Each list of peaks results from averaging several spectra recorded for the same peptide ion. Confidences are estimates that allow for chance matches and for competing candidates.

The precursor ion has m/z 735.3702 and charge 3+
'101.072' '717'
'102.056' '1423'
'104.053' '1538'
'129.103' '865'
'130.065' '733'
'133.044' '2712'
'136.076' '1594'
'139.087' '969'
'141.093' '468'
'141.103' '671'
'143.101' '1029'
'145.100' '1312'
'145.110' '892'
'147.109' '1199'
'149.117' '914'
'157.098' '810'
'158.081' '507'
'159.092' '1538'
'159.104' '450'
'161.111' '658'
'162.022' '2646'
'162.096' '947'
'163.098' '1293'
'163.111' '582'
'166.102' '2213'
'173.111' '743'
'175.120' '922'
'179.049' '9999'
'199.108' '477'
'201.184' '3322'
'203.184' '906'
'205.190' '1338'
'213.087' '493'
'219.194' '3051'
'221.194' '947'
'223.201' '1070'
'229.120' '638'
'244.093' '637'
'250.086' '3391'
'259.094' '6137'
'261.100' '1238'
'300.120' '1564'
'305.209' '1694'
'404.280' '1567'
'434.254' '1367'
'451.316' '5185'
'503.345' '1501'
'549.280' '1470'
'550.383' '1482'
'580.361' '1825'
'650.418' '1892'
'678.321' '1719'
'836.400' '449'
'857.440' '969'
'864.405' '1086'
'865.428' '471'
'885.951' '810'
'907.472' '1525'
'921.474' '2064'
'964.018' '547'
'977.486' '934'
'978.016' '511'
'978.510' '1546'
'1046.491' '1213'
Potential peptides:
1. [iTRAQ8plex]-EDEWLPIRPGTDGALAC[Carbamidomethyl] (confidence 0.99)
Modifications: an iTRAQ 8-plex tag on the N-terminus and carbamidomethylation on C17; Theoretical neutral mass: 2203.0886 Da; Share of listed intensity explained: 34%; Bonds covered: 10 of 16; From protein: Probable dimethyl sulfoxide reductase chain YnfF (ynfF, P77783)
What each peak is: 102.056 (imm. E), 133.044 (imm. C(cam)), 159.092 (imm. W), 179.049 (y1), 244.093 (internal DGA), 250.086 (y2), 305.209 (whole tag), 434.254 (b1), 549.280 (b2), 678.321 (b3), 836.400 (a4), 857.440 (b12++), 864.405 (b4), 885.951 (b13++), 921.474 (b14++), 977.486 (b5), 978.016 (b15++)

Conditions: Sample origin: Escherichia coli. Fragmentation used: HCD.